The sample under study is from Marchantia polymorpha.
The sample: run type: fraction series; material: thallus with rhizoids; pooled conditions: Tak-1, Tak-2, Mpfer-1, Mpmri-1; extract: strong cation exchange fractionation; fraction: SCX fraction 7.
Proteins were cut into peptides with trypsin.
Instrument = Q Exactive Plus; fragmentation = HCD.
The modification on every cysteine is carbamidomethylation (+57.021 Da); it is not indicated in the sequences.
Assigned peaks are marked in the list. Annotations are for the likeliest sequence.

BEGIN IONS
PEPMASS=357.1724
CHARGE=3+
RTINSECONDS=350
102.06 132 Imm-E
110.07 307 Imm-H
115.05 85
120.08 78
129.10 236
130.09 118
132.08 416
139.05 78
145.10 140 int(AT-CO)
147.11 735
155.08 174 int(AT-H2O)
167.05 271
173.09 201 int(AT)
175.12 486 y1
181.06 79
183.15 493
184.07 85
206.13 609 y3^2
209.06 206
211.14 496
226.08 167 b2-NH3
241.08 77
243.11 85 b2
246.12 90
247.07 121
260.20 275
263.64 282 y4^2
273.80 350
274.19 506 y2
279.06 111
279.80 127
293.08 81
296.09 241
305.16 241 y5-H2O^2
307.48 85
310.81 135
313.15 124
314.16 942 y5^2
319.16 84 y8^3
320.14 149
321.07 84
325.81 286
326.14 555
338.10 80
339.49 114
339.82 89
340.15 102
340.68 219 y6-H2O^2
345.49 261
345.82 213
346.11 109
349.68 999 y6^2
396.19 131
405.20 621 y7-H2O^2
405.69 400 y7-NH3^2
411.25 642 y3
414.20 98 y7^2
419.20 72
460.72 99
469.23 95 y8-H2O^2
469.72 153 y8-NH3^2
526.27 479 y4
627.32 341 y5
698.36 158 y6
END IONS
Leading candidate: NQEATDHVR [confident, 99%]
PTMs: none
Calculated mass: 1068.4948 Da
Bond coverage: 8 of 8
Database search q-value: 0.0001